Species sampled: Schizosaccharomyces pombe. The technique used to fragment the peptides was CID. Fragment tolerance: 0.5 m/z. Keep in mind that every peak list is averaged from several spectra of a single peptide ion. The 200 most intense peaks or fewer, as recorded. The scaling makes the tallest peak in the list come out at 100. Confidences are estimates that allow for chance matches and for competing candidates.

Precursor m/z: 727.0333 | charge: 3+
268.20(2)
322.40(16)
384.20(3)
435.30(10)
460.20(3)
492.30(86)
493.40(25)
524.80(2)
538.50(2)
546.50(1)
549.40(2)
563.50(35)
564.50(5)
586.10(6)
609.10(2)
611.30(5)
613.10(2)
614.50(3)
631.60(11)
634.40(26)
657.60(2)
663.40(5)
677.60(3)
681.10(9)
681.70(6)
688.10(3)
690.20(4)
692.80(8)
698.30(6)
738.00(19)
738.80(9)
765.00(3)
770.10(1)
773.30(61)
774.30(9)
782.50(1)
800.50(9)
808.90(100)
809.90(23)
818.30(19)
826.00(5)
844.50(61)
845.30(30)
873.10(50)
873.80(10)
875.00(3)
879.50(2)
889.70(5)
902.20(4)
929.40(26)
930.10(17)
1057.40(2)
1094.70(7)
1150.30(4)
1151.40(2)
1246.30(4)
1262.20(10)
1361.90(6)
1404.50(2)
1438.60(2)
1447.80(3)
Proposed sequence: LDAPDSQFDC(+57.02)LVLAAAGLFR
Probability: 90%
Other candidates: nothing close
Modifications: carbamidomethylation on C10; Theoretical neutral mass: 2178.0779 Da; Explained intensity: 70%; Bond coverage: 8 of 19; Protein match: Porphobilinogen deaminase (hem3, Q09899); Location: 166-185; Taxon: Schizosaccharomyces pombe
Fragment annotation: 322.40 (y2), 435.30 (y3), 492.30 (y4), 493.40 (y4 isotope), 563.50 (y5), 564.50 (y5 isotope), 631.60 (b11^2+), 634.40 (y6), 681.10 (b12^2+), 738.00 (b13^2+), 773.30 (b14^2+), 808.90 (b15^2+), 818.30 (y8), 844.50 (b16^2+), 873.10 (b17^2+), 929.40 (b18^2+)